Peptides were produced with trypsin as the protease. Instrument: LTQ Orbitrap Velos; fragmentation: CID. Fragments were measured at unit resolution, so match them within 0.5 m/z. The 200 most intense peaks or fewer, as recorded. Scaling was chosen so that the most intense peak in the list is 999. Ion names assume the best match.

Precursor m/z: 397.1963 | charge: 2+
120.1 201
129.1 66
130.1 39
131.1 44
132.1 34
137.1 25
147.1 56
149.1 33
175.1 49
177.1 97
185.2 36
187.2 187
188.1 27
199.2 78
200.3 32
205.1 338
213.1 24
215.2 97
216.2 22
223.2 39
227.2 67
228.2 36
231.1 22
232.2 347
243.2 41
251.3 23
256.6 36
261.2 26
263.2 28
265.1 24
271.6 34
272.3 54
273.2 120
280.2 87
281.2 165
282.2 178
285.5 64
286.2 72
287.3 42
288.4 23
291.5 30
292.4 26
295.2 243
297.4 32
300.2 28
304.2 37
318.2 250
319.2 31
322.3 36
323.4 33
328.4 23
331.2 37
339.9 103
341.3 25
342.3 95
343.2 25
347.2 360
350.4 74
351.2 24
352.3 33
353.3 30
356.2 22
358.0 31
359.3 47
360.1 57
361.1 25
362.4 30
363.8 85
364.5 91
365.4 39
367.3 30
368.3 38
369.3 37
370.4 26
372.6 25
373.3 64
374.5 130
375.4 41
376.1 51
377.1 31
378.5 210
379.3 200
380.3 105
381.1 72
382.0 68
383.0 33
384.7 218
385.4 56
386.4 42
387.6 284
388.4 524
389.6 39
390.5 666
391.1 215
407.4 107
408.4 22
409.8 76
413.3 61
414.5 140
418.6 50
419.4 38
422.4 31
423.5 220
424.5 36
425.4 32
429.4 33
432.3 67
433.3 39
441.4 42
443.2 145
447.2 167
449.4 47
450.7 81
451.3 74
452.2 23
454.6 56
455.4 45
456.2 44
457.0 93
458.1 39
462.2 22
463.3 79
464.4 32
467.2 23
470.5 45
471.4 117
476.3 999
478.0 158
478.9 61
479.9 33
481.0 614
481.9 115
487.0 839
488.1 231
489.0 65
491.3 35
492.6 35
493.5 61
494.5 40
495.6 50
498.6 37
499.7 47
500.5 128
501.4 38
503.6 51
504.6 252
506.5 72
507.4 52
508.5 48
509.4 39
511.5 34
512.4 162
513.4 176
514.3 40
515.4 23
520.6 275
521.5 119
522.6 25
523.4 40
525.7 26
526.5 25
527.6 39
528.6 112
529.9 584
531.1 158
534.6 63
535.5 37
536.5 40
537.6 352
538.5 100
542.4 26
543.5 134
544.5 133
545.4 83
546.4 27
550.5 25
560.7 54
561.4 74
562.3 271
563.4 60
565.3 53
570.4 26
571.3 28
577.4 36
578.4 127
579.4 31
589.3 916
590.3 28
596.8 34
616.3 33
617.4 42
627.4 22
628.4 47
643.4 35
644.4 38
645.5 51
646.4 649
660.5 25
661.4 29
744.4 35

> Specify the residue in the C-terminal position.
That is arginine (R).

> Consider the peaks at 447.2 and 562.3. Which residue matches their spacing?
The match is aspartate (D): gap 115.1, residue mass 115.0.

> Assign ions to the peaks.
- 175.1: y1
- 232.2: y2
- 347.2: y3
- 476.3: y4
- 589.3: y5
- 295.2: y5++
- 646.4: y6
- 205.1: b2
- 318.2: b3
- 447.2: b4
- 562.3: b5
- 215.2: y2-NH3
- 187.2: b2-H2O
- 177.1: a2
- 388.4: parent-H2O++
- 563.4: b5 isotope
- 590.3: y5 isotope

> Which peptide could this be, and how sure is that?
FGLEDGR (confidence 99%)